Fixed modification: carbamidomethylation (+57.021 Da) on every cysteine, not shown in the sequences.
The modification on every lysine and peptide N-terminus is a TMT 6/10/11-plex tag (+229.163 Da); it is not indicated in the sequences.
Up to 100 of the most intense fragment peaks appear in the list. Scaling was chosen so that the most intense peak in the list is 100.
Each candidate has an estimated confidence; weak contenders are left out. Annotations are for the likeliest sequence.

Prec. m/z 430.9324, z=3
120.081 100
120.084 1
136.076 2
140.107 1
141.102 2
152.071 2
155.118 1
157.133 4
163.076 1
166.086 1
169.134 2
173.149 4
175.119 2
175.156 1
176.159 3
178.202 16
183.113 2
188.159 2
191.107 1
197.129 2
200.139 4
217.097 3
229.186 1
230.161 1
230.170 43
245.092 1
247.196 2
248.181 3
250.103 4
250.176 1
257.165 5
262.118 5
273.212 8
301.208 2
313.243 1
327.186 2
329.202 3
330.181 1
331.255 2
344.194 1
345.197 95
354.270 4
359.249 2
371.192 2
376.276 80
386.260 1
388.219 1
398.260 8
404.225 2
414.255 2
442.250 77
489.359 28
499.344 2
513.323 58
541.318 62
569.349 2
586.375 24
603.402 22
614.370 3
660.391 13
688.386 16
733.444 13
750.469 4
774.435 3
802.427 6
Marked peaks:
  376.276 y1+
  489.359 y2+
  603.402 y3+
  750.469 y4+
  345.197 b1+
  442.250 b2+
  541.318 b3+
  688.386 b4+
  802.427 b5+
  359.249 y1-NH3+
  586.375 y3-NH3+
  733.444 y4-NH3+
  414.255 a2+
  513.323 a3+
  660.391 a4+
  774.435 a5+
  169.134 internal PV-CO
  197.129 internal PV
  262.118 internal FN
  344.194 internal PVF
  120.081 immonium F
  230.170 intact tag
Match: DPVFNLK (secure, 98%)
Monoisotopic mass: 1289.7749 Da
Mass error: +0.4 ppm
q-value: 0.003
Precursor neutral mass: 1289.775 Da
Residues the ladder does not order: none

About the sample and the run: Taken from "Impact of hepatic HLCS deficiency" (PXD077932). The sample was sourced from Mus musculus. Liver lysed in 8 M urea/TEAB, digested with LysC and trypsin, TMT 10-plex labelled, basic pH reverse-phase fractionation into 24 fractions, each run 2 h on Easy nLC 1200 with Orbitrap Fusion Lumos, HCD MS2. Conditions of this sample: run type: fraction series; material: liver; genotype: Hlcs floxed; time: 24 h fasted; tmt mix: eGFP-injected control and iCre-injected Hlcs liver knockout; fraction: 8. Protease for the digest: trypsin. Peptides were fragmented with HCD and the spectra were recorded on Orbitrap Fusion Lumos.